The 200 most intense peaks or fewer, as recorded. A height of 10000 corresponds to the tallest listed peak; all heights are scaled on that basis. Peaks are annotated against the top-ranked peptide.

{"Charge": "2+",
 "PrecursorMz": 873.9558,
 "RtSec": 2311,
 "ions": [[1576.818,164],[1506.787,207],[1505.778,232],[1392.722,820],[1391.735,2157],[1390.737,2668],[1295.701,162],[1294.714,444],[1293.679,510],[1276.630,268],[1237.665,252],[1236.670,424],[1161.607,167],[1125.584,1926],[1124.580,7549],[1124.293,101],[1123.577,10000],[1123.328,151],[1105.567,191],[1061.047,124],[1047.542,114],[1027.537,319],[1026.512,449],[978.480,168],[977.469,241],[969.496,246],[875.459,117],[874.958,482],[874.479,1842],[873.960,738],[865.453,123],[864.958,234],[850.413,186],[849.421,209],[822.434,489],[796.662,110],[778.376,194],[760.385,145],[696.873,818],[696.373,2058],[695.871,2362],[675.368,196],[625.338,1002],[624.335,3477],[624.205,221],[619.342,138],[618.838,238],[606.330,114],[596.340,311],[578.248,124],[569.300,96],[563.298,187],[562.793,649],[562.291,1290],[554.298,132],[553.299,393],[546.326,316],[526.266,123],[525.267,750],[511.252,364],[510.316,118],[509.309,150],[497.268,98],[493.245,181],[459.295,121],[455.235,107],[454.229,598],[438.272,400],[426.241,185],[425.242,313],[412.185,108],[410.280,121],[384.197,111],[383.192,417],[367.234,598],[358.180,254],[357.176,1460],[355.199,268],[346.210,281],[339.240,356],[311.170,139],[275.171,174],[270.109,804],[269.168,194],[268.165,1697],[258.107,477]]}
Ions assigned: 275.171 y3 +GAK | 346.210 y4 +A | 459.295 y5 +L | 546.326 y6 +S | 675.368 y7 +E | 822.434 y8 +F | 969.496 y9 +F | 1026.512 y10 +G | 1123.577 y11 +P | 562.291 y11 2+ | 1236.670 y12 +L | 618.838 y12 2+ | 1293.679 y13 +G | 1390.737 y14 +P | 695.871 y14 2+ | 1505.778 y15 +D | 1576.818 y16 +A | 357.176 b4 | 454.229 b5 +P | 511.252 b6 +G | 624.335 b7 +L | 1105.567 y11-H2O | 493.245 b6-H2O | 606.330 b7-H2O | 760.385 b9-H2O | 596.340 a7 | 864.958 parent-H2O 2+ | 873.960 parent 2+ | 258.107 AAD internal | 268.165 PGL internal | 270.109 DPG internal | 383.192 DPGL internal | 269.168 PGL internal M+1 | 358.180 b4 M+1 | 384.197 DPGL internal M+1 | 455.235 b5 M+1 | 562.793 y11 2+ M+1 | 563.298 y11 2+ M+2 | 619.342 y12 2+ M+1 | 625.338 b7 M+1 | 696.373 y14 2+ M+1 | 696.873 y14 2+ M+2 | 865.453 parent-H2O 2+ M+1 | 1124.580 y11 M+1 | 1125.584 y11 M+2 | 1237.665 y12 M+1 | 1391.735 y14 M+1 | 1506.787 y15 M+1
First choice: VAADPGLPGFFESLAGAK [very strong]
Elemental formula: C81H123N19O24
Theoretical neutral mass: 1745.8988 Da
Precursor mass error: -1.0 ppm
Matched intensity: 82%
Measured neutral mass: 1745.897 Da
Residues the ladder does not order: V1-A2, G16-K18

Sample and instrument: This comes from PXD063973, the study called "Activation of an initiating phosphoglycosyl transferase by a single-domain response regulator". The sample was taken from Myxococcus xanthus DK 1622. Recorded for this sample: strain: DK1622 background; material: cells. The peptides result from digestion with trypsin. Data were collected with HCD fragmentation on Orbitrap Exploris 480.